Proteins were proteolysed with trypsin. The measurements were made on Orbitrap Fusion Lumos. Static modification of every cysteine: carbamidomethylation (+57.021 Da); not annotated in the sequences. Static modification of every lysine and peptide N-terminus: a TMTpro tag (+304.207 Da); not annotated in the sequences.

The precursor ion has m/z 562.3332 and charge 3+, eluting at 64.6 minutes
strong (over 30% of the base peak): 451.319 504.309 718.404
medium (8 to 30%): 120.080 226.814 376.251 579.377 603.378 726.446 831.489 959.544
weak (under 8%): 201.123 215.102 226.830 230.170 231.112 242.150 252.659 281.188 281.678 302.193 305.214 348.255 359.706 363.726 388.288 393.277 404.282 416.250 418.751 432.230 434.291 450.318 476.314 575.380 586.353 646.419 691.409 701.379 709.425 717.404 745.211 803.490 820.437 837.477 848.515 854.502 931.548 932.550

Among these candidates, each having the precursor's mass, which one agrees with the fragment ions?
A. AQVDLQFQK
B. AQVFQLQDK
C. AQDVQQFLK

AQVDLQFQK, listed as A. Totals of matched b and y ions: 11 for A, 4 for B and 4 for C.

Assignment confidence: 0.99
Annotation: imm F 120.080 | int. VD 215.102 | int. LQ 242.150 | y2-NH3 2+ 281.678 | tag ion 305.214 | a1 348.255 | y3 2+ 363.726 | b1 376.251 | y1-NH3 434.291 | y1 451.319 | a2 476.314 | b2 504.309 | a3 575.380 | y2 579.377 | b3-NH3 586.353 | b3 603.378 | b4-NH3 701.379 | y3-NH3 709.425 | b4 718.404 | y3 726.446 | a5 803.490 | b5 831.489 | y4-NH3 837.477 | y4 854.502 | a6 931.548 | b6 959.544